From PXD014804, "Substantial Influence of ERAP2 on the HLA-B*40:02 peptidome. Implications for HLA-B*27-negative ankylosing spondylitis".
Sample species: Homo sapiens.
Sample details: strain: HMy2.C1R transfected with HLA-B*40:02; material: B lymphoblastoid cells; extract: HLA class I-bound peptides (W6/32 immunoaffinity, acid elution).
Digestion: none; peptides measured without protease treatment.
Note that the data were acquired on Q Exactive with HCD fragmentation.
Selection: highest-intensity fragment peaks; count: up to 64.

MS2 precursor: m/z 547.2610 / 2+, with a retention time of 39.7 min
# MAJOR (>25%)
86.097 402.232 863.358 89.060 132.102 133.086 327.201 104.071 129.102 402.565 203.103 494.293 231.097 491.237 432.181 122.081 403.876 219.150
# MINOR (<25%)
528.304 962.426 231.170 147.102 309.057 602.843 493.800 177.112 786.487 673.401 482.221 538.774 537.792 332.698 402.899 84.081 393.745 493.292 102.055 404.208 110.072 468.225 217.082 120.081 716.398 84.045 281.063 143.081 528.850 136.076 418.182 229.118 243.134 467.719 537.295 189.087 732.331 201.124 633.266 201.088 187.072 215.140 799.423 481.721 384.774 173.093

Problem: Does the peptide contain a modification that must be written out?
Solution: Yes, this peptide has oxidation on M3.

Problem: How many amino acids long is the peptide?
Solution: Residue count: 9.

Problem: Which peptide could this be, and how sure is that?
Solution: TEM[+15.9949]ERAEVL - probable

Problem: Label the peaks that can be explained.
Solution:
86.097	immonium L/I
863.358	b7
132.102	y1
203.103	a2
231.097	b2
432.181	b7++
962.426	b8
231.170	y2
102.055	immonium E
716.398	y6
84.045	immonium E-H2O
481.721	b8++

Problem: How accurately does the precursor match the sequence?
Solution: The m/z should be 547.2633 in theory, so the error is -4.3 ppm.

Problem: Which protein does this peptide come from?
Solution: Eukaryotic translation initiation factor 2-alpha kinase 1 (EIF2AK1, Q9BQI3), residues 529 to 537.

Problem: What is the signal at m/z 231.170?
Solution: m/z 231.170 corresponds to y2, i.e. the last 2 residues (VL), charge 1+.